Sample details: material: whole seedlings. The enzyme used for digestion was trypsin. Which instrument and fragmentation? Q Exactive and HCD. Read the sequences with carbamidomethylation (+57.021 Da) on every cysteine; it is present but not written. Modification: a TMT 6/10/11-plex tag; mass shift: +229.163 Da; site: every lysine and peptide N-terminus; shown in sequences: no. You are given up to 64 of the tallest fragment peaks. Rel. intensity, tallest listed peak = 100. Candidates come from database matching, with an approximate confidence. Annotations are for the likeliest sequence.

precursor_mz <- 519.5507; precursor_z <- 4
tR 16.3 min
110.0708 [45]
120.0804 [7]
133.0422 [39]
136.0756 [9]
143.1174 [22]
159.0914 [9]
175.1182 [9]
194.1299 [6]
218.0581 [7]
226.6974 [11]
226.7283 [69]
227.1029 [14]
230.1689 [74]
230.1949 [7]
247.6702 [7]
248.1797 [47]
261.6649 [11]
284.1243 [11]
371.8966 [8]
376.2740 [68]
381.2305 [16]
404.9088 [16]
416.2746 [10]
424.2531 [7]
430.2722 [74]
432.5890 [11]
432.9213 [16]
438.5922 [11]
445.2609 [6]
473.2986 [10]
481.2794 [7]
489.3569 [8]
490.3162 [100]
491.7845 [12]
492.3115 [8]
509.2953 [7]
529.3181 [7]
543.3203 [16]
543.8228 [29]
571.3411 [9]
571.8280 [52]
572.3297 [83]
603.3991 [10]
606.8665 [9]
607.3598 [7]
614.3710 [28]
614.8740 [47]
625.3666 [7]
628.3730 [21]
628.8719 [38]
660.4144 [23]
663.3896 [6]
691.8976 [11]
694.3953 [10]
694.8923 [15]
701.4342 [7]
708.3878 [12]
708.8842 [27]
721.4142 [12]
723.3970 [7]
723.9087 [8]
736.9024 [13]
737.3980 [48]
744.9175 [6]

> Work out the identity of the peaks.
376.2740 y1 +K, 490.3162 y2 +N, 603.3991 y3 +I, 660.4144 y4 +G, 445.2609 b2 +NT, 430.2722 b4(2+) +GK, 543.3203 b6(2+) +PE, 571.8280 b7(2+) +G, 628.3730 b8(2+) +L, 708.3878 b9(2+) +C, 736.9024 b10(2+) +G, 284.1243 int PEG, 133.0422 immonium C(cam), 230.1689 intact tag

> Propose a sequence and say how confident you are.
NTGKPEGLCGINK (0.99)

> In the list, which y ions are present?
y1, y2, y3 and y4.